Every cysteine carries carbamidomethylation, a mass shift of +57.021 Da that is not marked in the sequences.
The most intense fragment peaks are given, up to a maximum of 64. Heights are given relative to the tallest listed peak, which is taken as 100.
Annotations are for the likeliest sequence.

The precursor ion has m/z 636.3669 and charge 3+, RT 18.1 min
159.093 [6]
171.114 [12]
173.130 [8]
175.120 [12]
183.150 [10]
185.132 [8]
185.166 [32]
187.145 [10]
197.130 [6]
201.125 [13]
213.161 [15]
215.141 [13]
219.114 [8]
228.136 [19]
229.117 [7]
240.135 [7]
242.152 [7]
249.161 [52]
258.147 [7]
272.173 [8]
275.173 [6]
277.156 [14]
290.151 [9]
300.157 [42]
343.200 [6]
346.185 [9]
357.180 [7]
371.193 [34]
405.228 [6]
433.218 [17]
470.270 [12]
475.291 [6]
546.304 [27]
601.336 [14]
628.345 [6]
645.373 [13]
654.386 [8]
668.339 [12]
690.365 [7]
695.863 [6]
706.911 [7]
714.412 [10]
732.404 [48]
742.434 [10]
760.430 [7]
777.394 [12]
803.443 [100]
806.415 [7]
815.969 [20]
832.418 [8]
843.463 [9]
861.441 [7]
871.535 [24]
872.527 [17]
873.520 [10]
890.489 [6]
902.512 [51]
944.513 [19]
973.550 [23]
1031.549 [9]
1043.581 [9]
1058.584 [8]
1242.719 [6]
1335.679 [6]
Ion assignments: y2 +QK (275.173); y4 +SL (475.291); y8 (871.535); y11 +DQK (1242.719); y13^2 +AV (706.911); y14^2 +A (742.434); y15^2 +F (815.969); b2 +YI (277.156); y2-NH3 (258.147); a2 (249.161)
Putative peptide: YIFAAVDQKPSVISLQK - very likely, 90%
PTMs: none
Bonds covered: 7 of 16
Protein's organism: Homo sapiens
Precursor neutral mass: 1906.079 Da
Order taken from the database: Y1-I2, A5-V6, D7-K9, P10-I13, S14-L15, Q16-K17

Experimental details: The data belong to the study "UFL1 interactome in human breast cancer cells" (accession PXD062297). The origin of the sample is Homo sapiens. Sample conditions: strain: MDA-MB-231; material: cells; genotype: stable expression of Flag-UFL1; treatment: MG132; anti-Flag pull-down of Flag-UFL1; time: 6 h MG132; extract: anti-Flag immunoprecipitate, in-gel tryptic digest. The protein sample was treated with trypsin for digestion. The fragmentation method was HCD, and the measurements were made on Q Exactive.